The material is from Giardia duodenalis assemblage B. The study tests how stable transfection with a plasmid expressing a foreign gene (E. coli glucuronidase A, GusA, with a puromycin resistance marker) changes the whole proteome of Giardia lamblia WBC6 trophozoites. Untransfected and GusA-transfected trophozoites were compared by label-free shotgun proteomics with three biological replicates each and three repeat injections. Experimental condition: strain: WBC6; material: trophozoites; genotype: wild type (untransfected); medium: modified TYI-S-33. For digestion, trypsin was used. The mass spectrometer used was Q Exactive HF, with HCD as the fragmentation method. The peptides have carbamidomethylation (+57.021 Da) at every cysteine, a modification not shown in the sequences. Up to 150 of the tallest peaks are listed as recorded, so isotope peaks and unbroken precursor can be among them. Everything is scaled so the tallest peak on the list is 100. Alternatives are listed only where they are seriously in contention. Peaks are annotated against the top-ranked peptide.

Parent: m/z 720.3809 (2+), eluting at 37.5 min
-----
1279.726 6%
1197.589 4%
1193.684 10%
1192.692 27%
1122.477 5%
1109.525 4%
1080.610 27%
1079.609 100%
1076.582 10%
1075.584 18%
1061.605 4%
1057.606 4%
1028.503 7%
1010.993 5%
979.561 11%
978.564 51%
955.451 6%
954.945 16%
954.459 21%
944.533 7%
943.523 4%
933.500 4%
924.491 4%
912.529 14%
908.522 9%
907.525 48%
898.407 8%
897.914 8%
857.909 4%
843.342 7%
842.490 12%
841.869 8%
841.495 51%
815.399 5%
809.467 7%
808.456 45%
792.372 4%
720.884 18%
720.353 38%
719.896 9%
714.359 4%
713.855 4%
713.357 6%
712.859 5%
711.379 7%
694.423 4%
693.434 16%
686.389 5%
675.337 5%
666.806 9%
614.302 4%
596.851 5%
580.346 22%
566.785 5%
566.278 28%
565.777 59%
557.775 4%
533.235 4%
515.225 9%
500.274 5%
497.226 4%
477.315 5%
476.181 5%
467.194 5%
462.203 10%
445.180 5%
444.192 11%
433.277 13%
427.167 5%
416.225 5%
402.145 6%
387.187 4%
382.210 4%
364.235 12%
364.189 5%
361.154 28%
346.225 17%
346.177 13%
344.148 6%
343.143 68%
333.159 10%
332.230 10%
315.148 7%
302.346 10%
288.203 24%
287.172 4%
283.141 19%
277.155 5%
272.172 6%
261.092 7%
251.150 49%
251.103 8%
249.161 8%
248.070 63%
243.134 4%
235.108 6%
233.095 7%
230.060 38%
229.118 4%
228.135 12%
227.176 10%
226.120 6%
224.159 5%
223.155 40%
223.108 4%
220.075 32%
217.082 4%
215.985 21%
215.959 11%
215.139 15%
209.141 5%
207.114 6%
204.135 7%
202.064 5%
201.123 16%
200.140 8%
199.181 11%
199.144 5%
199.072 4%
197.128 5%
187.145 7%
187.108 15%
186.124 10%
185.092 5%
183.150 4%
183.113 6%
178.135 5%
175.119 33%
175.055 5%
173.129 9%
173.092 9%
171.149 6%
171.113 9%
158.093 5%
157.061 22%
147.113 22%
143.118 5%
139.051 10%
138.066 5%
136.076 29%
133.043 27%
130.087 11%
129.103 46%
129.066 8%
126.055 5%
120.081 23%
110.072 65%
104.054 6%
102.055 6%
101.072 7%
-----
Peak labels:
- 120.081: F immonium
- 129.103: y1-H2O
- 130.087: y1-NH3
- 133.043: a1
- 143.118: internal-AV-CO
- 147.113: y1
- 171.113: internal-AV
- 173.092: internal-TA
- 173.129: internal-SI-CO
- 183.113: internal-SI-H2O
- 186.124: internal-GK
- 187.145: internal-IT-CO
- 197.128: internal-IT-H2O
- 201.123: internal-SI
- 215.139: internal-IT
- 220.075: a2
- 229.118: internal-DI
- 230.060: b2-H2O
- 248.070: b2
- 287.172: internal-TGK
- 332.230: y3
- 333.159: a3
- 343.143: b3-H2O
- 344.148: b3-H2O 13C
- 361.154: b3
- 387.187: internal-TAVD
- 433.277: y4
- 444.192: b4-H2O
- 462.203: b4
- 515.225: b5-H2O
- 533.235: b5
- 580.346: y5
- 596.851: y11++
- 614.302: b6-H2O
- 693.434: y6
- 711.379: prec-H2O++
- 808.456: y7
- 809.467: y7 13C
- 907.525: y8
- 908.522: y8 13C
- 978.564: y9
- 979.561: y9 13C
- 1061.605: y10-H2O
- 1079.609: y10
- 1080.610: y10 13C
- 1192.692: y11
- 1279.726: y12
ID: CSITAVDIFTGKK - high, 98%
Chemical formula: C63H106N16O20S; Calculated mass: 1438.7490 Da; Precursor mass error: -1.2 ppm; Bonds covered: 11 of 12; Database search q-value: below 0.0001